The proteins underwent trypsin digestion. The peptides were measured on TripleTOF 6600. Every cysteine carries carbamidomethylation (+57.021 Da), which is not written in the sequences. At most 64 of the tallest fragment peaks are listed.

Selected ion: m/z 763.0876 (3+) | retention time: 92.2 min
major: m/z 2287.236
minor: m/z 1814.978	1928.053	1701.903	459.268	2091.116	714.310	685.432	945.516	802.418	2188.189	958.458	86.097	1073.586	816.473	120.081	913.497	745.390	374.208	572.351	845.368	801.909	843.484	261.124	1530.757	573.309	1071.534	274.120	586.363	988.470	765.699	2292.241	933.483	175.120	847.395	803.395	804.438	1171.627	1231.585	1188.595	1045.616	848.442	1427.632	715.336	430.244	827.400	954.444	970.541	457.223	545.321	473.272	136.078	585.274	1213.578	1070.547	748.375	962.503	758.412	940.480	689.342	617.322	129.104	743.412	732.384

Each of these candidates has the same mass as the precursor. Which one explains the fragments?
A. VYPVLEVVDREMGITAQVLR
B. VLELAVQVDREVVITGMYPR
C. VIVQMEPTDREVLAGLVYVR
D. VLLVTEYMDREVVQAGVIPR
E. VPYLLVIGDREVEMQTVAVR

Best fit: E
Compare the matched b and y ions: 7 for A, 2 for B, 2 for C, 2 for D and 13 for E.

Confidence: 98%
Matched peaks:
| m/z | ion |
|---|---|
| 86.10 | imm. L/I |
| 136.08 | imm. Y |
| 175.12 | y1 |
| 374.21 | internal-PYL |
| 473.27 | b4 |
| 586.36 | b5 |
| 685.43 | b6 |
| 745.39 | y13^2 |
| 801.91 | y14^2 |
| 802.42 | y14^2+i |
| 804.44 | y7 |
| 913.50 | b16-H2O^2 |
| 933.48 | y8 |
| 1701.90 | y15 |
| 1814.98 | y16 |
| 1928.05 | y17 |
| 2091.12 | y18 |
| 2188.19 | y19 |
| 2287.24 | parent |